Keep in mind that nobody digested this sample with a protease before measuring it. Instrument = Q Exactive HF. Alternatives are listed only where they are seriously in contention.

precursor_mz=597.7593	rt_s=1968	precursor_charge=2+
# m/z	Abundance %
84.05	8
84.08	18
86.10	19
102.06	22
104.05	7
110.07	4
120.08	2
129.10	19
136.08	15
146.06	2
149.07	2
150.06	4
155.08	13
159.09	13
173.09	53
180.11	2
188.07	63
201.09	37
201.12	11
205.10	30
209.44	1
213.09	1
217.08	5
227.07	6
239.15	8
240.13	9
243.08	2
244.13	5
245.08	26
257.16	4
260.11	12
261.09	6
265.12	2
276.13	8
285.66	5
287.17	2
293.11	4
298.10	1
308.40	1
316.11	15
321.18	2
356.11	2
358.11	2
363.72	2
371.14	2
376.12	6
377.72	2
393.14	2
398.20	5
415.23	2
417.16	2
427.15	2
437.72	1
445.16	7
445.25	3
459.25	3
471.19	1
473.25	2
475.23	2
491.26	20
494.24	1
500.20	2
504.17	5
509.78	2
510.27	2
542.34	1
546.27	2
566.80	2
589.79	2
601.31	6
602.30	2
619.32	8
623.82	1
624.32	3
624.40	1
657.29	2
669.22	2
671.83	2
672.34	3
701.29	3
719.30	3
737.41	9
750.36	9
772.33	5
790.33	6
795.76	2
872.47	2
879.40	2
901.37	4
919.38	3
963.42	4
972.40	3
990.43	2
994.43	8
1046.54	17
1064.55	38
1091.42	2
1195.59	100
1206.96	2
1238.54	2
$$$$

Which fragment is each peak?
84.05 imm. E-H2O, 84.08 imm. K-NH3, 102.06 imm. E, 104.05 imm. M, 159.09 imm. W, 173.09 a2, 201.09 b2, 205.10 y1, 276.13 y2, 287.17 int KSA, 298.10 b3-H2O, 316.11 b3, 358.11 int DEM-H2O, 376.12 int DEM, 415.23 int QKSA, 417.16 a4, 427.15 b4-H2O, 445.16 b4, 473.25 y4-H2O, 475.23 int MQKS, 491.26 y4, 504.17 int DEMQ, 601.31 y5-H2O, 602.30 y5-NH3, 619.32 y5, 750.36 y6, 879.40 y7, 901.37 b8-H2O, 919.38 b8, 972.40 b9-H2O, 990.43 b9, 994.43 y8

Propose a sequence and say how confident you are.
AEDEMQKSAW
Confidence: secure
Other possibilities: none found

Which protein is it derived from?
Exophilin-5 (EXPH5, Q8NEV8), residues 1555 to 1564.

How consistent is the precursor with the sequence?
We calculate m/z 597.7584, so the error is +1.5 ppm.